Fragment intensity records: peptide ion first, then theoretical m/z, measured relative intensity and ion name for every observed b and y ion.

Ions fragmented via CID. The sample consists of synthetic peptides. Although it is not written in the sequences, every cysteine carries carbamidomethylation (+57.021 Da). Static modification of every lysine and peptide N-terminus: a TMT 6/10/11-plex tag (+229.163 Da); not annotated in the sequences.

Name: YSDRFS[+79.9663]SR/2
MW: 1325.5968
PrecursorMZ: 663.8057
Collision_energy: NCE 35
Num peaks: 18
262.151 80 y2
288.613 20 y4(2+)
366.663 10 y5(2+)
376.200 90 b4(2+)
393.234 70 b1
429.149 40 y3
449.735 30 b5(2+)
467.693 20 y7(2+)
480.266 60 b2
533.234 30 b6(2+)
576.218 190 y4
595.292 999 b3
732.319 380 y5
751.394 90 b4
847.346 30 y6
898.462 70 b5
934.378 60 y7
1152.492 20 b7

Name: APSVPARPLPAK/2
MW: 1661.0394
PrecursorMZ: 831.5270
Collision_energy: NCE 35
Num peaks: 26
301.207 260 b1
376.276 170 y1
398.260 10 b2
454.779 20 b7(2+)
485.292 160 b3
539.850 50 y8(2+)
544.366 240 y3
559.848 30 b9(2+)
584.361 240 b4
589.385 40 y9(2+)
608.374 30 b10(2+)
643.893 40 b11(2+)
657.450 20 y4
681.413 509 b5
752.450 210 b6
754.502 350 y5
908.552 100 b7
910.604 40 y6
981.641 20 y7
1005.604 20 b8
1078.693 529 y8
1118.688 90 b9
1177.762 50 y9
1264.794 50 y10
1286.778 90 b11
1361.847 999 y11

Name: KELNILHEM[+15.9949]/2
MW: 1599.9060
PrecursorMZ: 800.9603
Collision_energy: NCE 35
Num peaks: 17
432.155 200 y3
472.302 100 b4(2+)
528.845 200 b5(2+)
545.239 75 y4
585.387 524 b6(2+)
587.428 50 b1
653.916 699 b7(2+)
658.323 25 y5
716.471 100 b2
718.437 999 b8(2+)
772.366 50 y6
829.555 50 b3
885.450 25 y7
943.598 125 b4
1056.682 275 b5
1169.766 624 b6
1306.825 50 b7

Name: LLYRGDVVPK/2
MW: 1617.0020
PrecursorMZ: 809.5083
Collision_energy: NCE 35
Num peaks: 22
343.254 30 b1
376.276 100 y1
456.338 50 b2
473.328 999 y2
474.279 210 b6(2+)
523.813 20 b7(2+)
572.397 70 y3
573.348 50 b8(2+)
619.402 30 b3
621.874 40 b9(2+)
638.385 30 y9(2+)
671.465 320 y4
775.503 90 b4
786.492 40 y5
832.524 10 b5
843.514 90 y6
947.551 659 b6
999.615 10 y7
1046.620 140 b7
1145.688 599 b8
1162.678 30 y8
1275.762 40 y9

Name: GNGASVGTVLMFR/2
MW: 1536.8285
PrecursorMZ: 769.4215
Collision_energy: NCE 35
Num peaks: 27
287.192 206 b1
322.187 95 y2
383.718 32 y6(2+)
401.235 317 b2
453.228 238 y3
458.256 365 b3
505.279 32 y9(2+)
529.293 809 b4
540.797 111 y10(2+)
566.312 412 y4
569.308 79 y11(2+)
616.325 872 b5
626.329 63 y12(2+)
665.380 174 y5
715.394 745 b6
772.415 48 b7
823.449 904 y7
873.463 666 b8
922.518 444 y8
972.531 967 b9
1009.550 777 y9
1080.587 285 y10
1085.615 999 b10
1137.609 571 y11
1216.656 523 b11
1251.651 349 y12
1363.724 428 b12